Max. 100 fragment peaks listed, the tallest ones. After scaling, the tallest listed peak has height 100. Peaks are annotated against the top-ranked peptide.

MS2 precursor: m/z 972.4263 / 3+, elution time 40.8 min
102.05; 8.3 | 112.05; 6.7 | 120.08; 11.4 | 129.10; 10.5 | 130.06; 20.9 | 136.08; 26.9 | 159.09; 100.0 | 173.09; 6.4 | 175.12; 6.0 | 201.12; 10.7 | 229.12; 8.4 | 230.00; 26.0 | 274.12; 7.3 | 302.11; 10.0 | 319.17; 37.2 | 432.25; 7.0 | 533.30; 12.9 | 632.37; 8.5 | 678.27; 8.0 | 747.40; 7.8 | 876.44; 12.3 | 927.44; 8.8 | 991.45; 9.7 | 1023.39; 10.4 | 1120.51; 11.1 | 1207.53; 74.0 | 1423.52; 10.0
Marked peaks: 175.12 y1 +R, 319.17 y3 +GS, 432.25 y4 +I, 533.30 y5 +T, 632.37 y6 +V, 747.40 y7 +D, 876.44 y8 +E, 991.45 y9 +D, 1120.51 y10 +E, 1207.53 y11 +S, 678.27 b6, 1023.39 b9 +ETD, 201.12 VT internal, 229.12 VE internal, 274.12 DW-CO internal, 302.11 DW internal, 102.05 Imm-E, 159.09 Imm-W
Proposed sequence: QTDSM(+15.99)VETDWVDWVSEDEDVTIGSR, 99%
Modifications: oxidation on M5
Formula: C122H183N31O50S
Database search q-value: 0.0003
Measured neutral mass: 2914.257 Da

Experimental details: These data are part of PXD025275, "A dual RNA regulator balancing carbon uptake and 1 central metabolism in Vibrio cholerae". Sample source (organism): Vibrio cholerae O1 biovar El Tor str. N16961. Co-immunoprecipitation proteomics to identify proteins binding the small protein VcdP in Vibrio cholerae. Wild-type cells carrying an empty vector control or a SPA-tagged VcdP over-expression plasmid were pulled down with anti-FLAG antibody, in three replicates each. Anti-FLAG co-immunoprecipitation from mid-log LB cultures; SP3 cleanup, reduction, alkylation, trypsin digestion; nanoLC on Acclaim PepMap C18 (50 cm) coupled to Q Exactive Plus; Proteome Discoverer SequestHT search. Digestion of the proteins employed trypsin. For these measurements the instrument was Q Exactive Plus and fragmentation was done by HCD.